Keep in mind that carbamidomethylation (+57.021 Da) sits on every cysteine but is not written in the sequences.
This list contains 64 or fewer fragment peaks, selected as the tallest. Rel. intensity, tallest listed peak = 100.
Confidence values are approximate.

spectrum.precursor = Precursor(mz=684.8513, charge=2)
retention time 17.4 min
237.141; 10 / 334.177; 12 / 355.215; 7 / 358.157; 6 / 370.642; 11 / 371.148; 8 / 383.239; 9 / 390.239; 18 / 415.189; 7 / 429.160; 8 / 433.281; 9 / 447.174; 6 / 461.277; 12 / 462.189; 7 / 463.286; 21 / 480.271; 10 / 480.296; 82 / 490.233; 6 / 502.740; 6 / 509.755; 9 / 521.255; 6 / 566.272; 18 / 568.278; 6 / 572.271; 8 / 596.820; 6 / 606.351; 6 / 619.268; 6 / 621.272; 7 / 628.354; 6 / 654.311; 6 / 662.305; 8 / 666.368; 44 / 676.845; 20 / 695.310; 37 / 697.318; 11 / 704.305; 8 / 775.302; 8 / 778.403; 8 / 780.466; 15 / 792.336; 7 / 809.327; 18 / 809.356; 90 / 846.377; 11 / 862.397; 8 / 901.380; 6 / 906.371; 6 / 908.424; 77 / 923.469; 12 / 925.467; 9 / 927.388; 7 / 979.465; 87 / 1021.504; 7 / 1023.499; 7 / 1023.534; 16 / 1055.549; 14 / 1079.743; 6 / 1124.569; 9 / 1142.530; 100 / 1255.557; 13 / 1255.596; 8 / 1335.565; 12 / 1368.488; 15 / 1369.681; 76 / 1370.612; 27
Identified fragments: {"334.177": "int(YAV)", "390.239": "b3+", "433.281": "a4+", "461.277": "b4+", "490.233": "y8++", "566.272": "y4+", "695.310": "y5+", "792.336": "y6-NH3+", "809.356": "y6+", "908.424": "y7+", "979.465": "y8+", "1142.530": "y9+", "1255.596": "y10+"}
Shortlist:
* ILYAVNENNYR: 0.99
PTMs: none | Elemental formula: C61H93N17O19 | Monoisotopic mass: 1367.6834 Da | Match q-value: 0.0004 | Observed mass: 1367.688 Da

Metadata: Digested with trypsin. Instrument: timsTOF Pro.